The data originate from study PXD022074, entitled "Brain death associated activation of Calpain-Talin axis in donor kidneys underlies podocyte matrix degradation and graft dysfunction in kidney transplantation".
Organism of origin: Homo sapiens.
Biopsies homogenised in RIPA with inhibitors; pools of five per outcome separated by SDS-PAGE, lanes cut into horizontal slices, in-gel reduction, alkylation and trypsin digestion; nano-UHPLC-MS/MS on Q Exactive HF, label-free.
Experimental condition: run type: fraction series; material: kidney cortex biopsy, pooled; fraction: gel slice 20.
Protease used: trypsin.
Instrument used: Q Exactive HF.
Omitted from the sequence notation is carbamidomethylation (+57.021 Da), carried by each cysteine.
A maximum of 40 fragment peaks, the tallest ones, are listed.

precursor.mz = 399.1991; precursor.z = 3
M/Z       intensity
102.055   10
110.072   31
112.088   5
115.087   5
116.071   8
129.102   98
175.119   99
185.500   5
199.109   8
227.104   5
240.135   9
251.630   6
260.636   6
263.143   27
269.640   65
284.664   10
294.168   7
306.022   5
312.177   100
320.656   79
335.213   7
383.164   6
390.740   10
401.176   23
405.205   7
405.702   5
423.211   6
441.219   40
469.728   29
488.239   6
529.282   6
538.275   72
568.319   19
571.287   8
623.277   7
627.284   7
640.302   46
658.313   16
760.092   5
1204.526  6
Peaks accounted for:
| m/z | ion |
|---|---|
| 175.119 | y1 |
| 312.177 | y2 |
| 441.219 | y3 |
| 538.275 | y4 |
| 269.640 | y4++ |
| 405.205 | y6++ |
| 469.728 | y7++ |
| 658.313 | b5 |
| 294.168 | y2-H2O |
| 423.211 | y3-H2O |
| 260.636 | y4-H2O++ |
| 240.135 | b2-H2O |
| 263.143 | b4-H2O++ |
| 640.302 | b5-H2O |
| 320.656 | b5-H2O++ |
| 102.055 | a1 |
| 199.109 | internal PE-CO |
| 227.104 | internal PE |
| 383.164 | internal ERD-H2O |
| 401.176 | internal ERD |
| 110.072 | Imm-H |
| 112.088 | Imm-R-NH3 |
What it could be: {"EKERDPEHR": 0.99}
Chemical formula: C48H78N18O18 | Bonds covered: 6 of 8 | Source protein: Vitamin K epoxide reductase complex subunit 1-like protein 1 (VKORC1L1, Q8N0U8) | Organism: Homo sapiens | Observed mass: 1194.575 Da